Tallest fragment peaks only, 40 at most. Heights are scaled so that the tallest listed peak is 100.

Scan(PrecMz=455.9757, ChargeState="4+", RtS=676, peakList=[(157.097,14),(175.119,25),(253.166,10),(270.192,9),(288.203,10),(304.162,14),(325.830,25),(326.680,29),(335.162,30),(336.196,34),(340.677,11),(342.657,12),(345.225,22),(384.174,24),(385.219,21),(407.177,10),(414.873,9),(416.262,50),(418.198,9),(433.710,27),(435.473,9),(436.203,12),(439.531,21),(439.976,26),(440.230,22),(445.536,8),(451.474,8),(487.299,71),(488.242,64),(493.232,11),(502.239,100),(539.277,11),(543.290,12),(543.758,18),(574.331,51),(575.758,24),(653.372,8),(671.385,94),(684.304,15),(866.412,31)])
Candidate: LRN(+0.98)GTHADHM(+15.99)PSAAAVR (95%)
Modified residues: deamidation on N3 and oxidation on M10
Chemical formula: C74H121N27O25S
Mass error: -0.6 ppm
Share of listed intensity explained: 72%
Cleavages seen: 12 of 16
From protein: Killer protein of pyocin s3 (GPY51_13220, A0A6L9JLV3)
Residues: 439-455
Species: Photorhabdus laumondii
Precursor neutral mass: 1819.874 Da
Annotation:
502.239  b9^2
671.385  y7
487.299  y5
574.331  y6
416.262  y4
336.196  y7^2
866.412  b8
335.162  b9^3
433.710  b8^2
439.976  precursor-CH4SO^4
175.119  y1
384.174  b10^3
575.758  b10^2
440.230  precursor-CH4SO^4 isotope
345.225  y3
385.219  b3
543.290  b5
493.232  b9-H2O^2
340.677  b6^2
253.166  b2-NH3
270.192  b2
653.372  y7-H2O
451.474  precursor-H2O^4
445.536  b12^3

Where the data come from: Sample organism: Photorhabdus laumondii. Digestion protease: trypsin. Measured on Q Exactive.